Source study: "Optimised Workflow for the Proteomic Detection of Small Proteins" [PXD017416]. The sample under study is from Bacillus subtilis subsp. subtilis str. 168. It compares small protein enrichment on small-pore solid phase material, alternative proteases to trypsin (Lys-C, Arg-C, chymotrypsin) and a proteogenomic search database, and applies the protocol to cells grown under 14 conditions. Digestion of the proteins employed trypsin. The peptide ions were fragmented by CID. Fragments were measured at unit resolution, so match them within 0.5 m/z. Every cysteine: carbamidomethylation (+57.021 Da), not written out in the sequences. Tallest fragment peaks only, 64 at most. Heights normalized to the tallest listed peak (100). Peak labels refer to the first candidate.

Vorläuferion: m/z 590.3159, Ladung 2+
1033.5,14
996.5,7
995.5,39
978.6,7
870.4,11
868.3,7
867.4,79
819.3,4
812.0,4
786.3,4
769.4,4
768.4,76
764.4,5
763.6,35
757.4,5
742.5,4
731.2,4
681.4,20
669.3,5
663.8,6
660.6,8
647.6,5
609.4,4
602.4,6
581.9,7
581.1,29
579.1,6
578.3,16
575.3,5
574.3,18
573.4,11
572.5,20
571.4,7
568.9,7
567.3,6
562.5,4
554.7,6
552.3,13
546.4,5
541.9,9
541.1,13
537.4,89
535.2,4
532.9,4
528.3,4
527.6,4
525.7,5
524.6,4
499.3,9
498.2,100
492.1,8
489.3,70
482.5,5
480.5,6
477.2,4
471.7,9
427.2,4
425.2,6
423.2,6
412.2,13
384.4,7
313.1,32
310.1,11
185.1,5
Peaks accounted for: 310.1 is y2 +YK, 423.2 is y3 +L, 552.3 is y4 +E, 681.4 is y5 +E, 768.4 is y6 +S, 867.4 is y7 +V, 995.5 is y8 +Q, 498.2 is y8^2, 185.1 is b2 +AI, 313.1 is b3 +Q, 412.2 is b4 +V, 757.4 is b7 +SEE, 870.4 is b8 +L, 1033.5 is b9 +Y, 535.2 is y4-NH3, 489.3 is y8-H2O^2, 581.1 is precursor-H2O^2, 769.4 is y6 iso1, 868.3 is y7 iso1, 996.5 is y8 iso1
Suggested sequence: AIQVSEELYK (confidence 0.99)
Monoisotopic mass: 1178.6183 Da
Error: -0.9 ppm
Matched intensity: 57%
Cleavages seen: 8 of 9
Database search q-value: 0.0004
Source protein: DEAD-box ATP-dependent RNA helicase CshA (cshA, P96614)
Organism: Bacillus subtilis
Precursor neutral mass: 1178.617 Da